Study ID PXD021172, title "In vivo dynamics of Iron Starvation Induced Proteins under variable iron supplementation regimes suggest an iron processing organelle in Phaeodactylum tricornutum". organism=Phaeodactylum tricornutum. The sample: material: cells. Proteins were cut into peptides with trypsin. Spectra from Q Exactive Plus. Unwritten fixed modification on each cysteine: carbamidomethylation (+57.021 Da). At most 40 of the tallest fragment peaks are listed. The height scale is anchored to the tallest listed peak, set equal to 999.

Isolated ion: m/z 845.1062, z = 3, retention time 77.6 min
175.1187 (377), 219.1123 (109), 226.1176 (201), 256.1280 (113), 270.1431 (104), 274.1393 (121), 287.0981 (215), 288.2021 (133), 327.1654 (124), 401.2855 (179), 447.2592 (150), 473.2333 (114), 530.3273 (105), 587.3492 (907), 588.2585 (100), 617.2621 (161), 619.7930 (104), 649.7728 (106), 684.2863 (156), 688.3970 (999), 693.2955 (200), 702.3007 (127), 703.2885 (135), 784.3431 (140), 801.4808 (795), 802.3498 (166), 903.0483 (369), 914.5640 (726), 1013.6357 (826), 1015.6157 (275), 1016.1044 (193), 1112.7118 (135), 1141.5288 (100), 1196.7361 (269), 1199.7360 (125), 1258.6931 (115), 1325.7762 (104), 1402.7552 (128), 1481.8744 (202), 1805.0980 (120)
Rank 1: TATAQDDVTGDGTTSVVLLTGELLR
Assignment confidence: almost certain, 99%
Chemical formula: C106H181N29O42; Calculated monoisotopic mass: 2532.2919 Da; Explained intensity: 64%; Source protein: T-complex protein 1 subunit zeta (PTTT1_LOCUS22562, A0A8J9X6M7); Residues: 83-107
Fragment assignments: 175.1187: y1 | 288.2021: y2 | 401.2855: y3 | 530.3273: y4 | 587.3492: y5 | 688.3970: y6 | 801.4808: y7 | 914.5640: y8 | 1013.6357: y9 | 1112.7118: y10 | 1199.7360: y11 | 274.1393: b3 | 473.2333: b5 | 588.2585: b6 | 703.2885: b7 | 802.3498: b8 | 256.1280: b3-H2O | 327.1654: b4-H2O | 784.3431: b8-H2O